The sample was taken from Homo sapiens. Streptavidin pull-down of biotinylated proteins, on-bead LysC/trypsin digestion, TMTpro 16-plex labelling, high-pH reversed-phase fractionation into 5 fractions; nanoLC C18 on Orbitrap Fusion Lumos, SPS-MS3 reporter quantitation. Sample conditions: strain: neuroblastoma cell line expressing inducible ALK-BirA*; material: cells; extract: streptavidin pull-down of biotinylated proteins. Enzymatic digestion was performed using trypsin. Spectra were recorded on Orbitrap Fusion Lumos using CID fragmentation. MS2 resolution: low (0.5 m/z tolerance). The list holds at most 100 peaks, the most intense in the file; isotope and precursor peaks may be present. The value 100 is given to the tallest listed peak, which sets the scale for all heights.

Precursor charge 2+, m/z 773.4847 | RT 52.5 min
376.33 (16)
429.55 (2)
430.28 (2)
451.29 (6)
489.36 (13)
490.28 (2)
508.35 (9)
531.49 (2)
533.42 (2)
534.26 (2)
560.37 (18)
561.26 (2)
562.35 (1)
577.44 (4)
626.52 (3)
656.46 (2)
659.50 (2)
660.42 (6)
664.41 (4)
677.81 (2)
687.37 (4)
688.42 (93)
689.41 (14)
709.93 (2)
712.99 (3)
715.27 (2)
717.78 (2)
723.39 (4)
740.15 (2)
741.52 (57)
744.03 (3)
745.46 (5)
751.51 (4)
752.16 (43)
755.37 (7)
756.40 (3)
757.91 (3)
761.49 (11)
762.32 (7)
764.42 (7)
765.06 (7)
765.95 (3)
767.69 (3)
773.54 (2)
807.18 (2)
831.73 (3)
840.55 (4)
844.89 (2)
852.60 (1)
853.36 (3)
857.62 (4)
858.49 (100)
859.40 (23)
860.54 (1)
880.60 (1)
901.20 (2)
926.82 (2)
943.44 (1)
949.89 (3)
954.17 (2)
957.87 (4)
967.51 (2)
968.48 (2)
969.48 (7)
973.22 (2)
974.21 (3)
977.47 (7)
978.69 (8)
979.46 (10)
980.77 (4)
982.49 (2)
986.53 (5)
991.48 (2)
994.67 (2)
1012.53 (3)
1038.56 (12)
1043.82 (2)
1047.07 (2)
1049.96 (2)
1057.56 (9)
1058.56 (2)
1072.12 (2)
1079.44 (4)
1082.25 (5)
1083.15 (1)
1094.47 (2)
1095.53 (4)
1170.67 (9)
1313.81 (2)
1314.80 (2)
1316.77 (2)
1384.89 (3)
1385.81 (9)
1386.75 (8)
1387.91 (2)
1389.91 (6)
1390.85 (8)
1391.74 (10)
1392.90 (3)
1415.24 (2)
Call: (tmtpro)-ALAQPPGVGK(tmtpro)
How sure: almost certain, 99%
Runners-up: none
PTMs: a TMTpro tag on the N-terminus and a TMTpro tag on K10 | Elemental formula: C58[13C]14H122N14[15N]4O18 | Monoisotopic mass: 1544.9536 Da | Precursor mass error: +0.8 ppm | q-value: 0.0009 | Protein match: Protein piccolo (PCLO, Q9Y6V0) | Organism: Homo sapiens | Measured neutral mass: 1544.955 Da
Peak assignments:
376.33 b1
451.29 y1
489.36 b2
508.35 y2
560.37 b3
561.26 b3 isotope
660.42 a4
664.41 y4
688.42 b4
689.41 b4 isotope
761.49 y5
840.55 y6-H2O
858.49 y6
859.40 y6 isotope
969.48 y7-NH3
986.53 y7
1038.56 b8
1057.56 y8
1058.56 y8 isotope
1170.67 y9